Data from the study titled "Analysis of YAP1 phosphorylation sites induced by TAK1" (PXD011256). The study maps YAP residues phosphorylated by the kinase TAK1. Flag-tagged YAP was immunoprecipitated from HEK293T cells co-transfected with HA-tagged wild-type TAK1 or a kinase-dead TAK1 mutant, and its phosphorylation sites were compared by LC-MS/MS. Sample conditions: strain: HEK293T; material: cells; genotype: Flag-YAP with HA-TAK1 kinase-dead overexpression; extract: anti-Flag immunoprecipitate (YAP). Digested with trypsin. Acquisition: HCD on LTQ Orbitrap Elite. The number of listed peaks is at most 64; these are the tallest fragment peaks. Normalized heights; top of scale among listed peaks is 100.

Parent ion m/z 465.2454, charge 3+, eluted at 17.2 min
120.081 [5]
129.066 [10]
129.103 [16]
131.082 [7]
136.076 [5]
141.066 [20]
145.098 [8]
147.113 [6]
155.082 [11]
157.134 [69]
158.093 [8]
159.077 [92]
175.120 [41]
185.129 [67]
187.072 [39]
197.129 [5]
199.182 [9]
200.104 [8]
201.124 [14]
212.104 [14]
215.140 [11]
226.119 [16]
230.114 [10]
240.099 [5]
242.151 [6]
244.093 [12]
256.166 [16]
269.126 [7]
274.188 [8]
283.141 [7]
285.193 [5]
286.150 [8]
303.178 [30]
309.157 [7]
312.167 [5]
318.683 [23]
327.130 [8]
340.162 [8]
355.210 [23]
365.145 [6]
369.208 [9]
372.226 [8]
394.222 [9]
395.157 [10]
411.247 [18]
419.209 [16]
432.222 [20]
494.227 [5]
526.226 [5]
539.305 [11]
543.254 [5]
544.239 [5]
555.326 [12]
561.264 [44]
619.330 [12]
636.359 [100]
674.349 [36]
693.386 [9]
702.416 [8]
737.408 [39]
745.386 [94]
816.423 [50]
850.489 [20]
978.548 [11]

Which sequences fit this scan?
1. DAGTAGALTPQHVR (prob. 99%)

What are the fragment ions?
  175.120 y1
  274.188 y2
  411.247 y3
  539.305 y4
  636.359 y5
  318.683 y5^2+
  737.408 y6
  369.208 y6^2+
  850.489 y7
  978.548 y9
  187.072 b2
  244.093 b3
  544.239 b7
  158.093 y1-NH3
  394.222 y3-NH3
  619.330 y5-NH3
  327.130 b4-H2O
  526.226 b7-H2O
  159.077 a2
  200.104 internal AGA
  212.104 internal AGT-H2O
  230.114 internal AGT
  242.151 internal GAL

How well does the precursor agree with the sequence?
Calculated m/z: 465.2443; error: +2.4 ppm.

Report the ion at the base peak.
m/z 636.359 is labelled y5, which refers to the last 5 residues (PQHVR), charge 1+.

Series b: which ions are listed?
b2, b3 and b7.

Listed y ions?
y1, y2, y3, y4, y5, y6, y7 and y9.